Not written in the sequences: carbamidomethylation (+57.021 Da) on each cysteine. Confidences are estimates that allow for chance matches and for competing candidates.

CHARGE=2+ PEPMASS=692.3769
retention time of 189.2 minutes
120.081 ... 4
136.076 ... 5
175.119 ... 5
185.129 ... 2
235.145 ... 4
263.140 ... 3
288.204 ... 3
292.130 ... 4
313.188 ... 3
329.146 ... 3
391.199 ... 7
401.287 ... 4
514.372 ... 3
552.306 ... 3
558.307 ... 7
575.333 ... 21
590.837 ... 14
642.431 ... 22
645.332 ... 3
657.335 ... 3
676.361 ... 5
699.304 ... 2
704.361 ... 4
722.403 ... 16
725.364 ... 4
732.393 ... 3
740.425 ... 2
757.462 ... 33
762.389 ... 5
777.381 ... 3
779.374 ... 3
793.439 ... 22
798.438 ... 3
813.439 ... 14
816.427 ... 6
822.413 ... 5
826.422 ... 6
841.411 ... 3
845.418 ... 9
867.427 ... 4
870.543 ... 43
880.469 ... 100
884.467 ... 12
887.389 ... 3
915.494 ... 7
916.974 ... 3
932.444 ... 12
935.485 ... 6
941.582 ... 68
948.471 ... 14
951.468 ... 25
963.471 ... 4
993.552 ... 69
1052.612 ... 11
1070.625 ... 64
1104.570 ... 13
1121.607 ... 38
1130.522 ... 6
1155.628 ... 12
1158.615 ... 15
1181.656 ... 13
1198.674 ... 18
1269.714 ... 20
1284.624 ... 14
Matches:
* VYQISAFPGVFR - 99%
Modifications: none; Theoretical neutral mass: 1382.7347 Da; Mass error: +3.3 ppm; Intensity explained: 35%; Bonds covered: 7 of 11; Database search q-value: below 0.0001; Residues the ladder does not order: V1-Y2, P8-F11
Peak assignments: y(1) at 175.119 | y(5) at 575.333 | y(6) at 722.403 | y(7) at 793.439 | y(8) at 880.469 | y(9) at 993.552 | y(10) at 1121.607 | b(2) at 263.140 | b(3) at 391.199 | y(5)-NH3 at 558.307 | y(10)-H2O²⁺ at 552.306 | b(6)-NH3 at 645.332 | a(2) at 235.145 | immonium F at 120.081 | immonium Y at 136.076

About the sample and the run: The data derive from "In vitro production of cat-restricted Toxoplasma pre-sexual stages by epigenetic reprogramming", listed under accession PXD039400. The study covers Homo sapiens and Toxoplasma gondii RH. Experimental condition: strain: RH AP2XII-1 mAID / AP2XI-2 mAID; material: infected human foreskin fibroblast cells; genotype: AP2XII-1 and AP2XI-2 conditional double knockdown (auxin-inducible degron); treatment: indole-3-acetic acid (AP2 depletion); time: 48 h; medium: DMEM with 10% fetal bovine serum. The digest was prepared with trypsin. The instrument in this experiment was Q Exactive HF.